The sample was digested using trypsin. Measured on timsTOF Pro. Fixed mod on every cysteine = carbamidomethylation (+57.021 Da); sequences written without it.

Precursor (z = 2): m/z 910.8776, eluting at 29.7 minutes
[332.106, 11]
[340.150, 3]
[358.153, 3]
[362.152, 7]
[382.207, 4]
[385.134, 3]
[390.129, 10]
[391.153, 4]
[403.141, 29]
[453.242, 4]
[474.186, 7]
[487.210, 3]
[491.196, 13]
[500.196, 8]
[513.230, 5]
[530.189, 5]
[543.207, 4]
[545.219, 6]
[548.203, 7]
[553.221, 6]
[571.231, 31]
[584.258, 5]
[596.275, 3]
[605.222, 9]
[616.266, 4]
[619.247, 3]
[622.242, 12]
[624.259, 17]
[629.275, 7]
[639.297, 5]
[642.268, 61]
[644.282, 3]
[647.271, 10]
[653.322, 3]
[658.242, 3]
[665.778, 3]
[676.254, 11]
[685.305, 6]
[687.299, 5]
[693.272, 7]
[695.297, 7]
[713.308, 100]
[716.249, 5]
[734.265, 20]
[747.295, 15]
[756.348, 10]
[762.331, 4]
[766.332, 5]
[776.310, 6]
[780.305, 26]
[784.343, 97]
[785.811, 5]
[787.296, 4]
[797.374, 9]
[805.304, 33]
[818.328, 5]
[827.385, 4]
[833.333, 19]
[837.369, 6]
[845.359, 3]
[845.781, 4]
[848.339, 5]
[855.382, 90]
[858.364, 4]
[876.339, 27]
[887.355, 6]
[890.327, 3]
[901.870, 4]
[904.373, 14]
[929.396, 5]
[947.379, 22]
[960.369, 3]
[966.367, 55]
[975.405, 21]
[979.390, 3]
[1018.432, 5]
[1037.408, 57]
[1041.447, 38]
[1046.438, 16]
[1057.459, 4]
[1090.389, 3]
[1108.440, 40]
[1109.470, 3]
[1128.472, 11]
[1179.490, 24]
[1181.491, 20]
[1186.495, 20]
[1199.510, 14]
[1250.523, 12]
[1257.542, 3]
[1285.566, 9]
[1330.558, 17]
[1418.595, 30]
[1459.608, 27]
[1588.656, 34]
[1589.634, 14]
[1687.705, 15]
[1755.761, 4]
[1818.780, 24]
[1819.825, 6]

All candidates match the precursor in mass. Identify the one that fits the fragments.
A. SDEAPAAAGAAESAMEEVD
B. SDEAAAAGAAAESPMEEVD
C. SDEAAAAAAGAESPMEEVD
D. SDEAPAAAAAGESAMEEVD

Final answer: D, SDEAPAAAAAGESAMEEVD. Ion types: b and y; matched: 22 for A, 14 for B, 15 for C and 26 for D.

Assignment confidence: 99%
Peak annotations: 332.106 b3, 362.152 y3, 382.207 PAAAA internal, 385.134 b4-H2O, 390.129 MEE internal, 403.141 b4, 453.242 PAAAAA internal, 491.196 y4, 500.196 b5, 553.221 b6-H2O, 571.231 b6, 622.242 y5, 624.259 b7-H2O, 642.268 b7, 693.272 y6, 695.297 b8-H2O, 713.308 b8, 756.348 a9, 766.332 b9-H2O, 780.305 y7, 784.343 b9, 827.385 a10, 837.369 b10-H2O, 855.382 b10, 901.870 precursor-H2O++, 966.367 y9, 1037.408 y10, 1041.447 b12, 1108.440 y11, 1128.472 b13, 1179.490 y12, 1181.491 b14-H2O, 1199.510 b14, 1250.523 y13, 1330.558 b15, 1418.595 y15, 1459.608 b16, 1588.656 b17, 1687.705 b18